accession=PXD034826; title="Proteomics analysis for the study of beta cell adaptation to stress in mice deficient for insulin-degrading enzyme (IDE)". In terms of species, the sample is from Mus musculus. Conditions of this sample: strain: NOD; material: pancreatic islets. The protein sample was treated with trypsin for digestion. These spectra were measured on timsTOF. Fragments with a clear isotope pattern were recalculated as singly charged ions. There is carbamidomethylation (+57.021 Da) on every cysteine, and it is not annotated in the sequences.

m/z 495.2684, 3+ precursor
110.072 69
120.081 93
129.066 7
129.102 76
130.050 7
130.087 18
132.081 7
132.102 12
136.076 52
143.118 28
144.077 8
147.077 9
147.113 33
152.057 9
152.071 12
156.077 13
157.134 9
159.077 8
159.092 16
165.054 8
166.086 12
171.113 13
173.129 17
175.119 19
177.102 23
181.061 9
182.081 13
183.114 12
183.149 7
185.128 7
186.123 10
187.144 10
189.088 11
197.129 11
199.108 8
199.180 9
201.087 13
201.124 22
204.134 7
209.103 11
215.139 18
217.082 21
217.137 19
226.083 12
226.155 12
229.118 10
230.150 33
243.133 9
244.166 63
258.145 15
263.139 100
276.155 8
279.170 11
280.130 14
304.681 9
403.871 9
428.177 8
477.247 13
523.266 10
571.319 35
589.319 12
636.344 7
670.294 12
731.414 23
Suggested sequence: ENVSFHQATILPK, favoured, 65%
Precursor neutral mass: 1482.783 Da
Marked peaks:
110.072,Imm-H
120.081,Imm-F
129.102,y1-H2O
130.087,y1-NH3
147.113,y1
226.083,b2-H2O
226.155,y2-H2O
244.166,y2
571.319,y10++